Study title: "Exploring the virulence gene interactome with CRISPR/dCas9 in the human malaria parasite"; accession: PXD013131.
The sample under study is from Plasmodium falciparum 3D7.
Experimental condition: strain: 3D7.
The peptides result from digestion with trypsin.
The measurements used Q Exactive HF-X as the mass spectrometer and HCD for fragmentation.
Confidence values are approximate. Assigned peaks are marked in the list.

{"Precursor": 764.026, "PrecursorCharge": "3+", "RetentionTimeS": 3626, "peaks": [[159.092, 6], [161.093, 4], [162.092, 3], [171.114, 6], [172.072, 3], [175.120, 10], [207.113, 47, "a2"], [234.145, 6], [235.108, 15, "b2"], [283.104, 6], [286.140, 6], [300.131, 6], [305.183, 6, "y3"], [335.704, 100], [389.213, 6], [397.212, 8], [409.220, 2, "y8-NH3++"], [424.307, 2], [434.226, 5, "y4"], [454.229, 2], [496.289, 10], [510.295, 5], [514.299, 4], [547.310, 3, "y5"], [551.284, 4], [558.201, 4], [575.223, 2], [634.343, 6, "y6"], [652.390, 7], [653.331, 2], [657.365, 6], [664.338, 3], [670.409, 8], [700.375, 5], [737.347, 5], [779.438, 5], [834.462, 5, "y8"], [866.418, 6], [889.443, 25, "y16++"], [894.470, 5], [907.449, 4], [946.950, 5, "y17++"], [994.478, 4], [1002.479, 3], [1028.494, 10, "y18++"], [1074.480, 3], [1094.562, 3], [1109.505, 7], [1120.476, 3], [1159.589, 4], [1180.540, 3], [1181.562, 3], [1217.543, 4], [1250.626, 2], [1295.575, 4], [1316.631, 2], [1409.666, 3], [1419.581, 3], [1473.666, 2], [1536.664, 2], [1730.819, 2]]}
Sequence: SFYDPNDRNSPYSLSIETGK
Confidence: 90%
Calculated mass: 2289.0550 Da
Explained intensity: 29%
Cleavages seen: 8 of 19
Residues whose order the peaks leave open: S1-F2, P5-Y12, S13-L14, T18-K20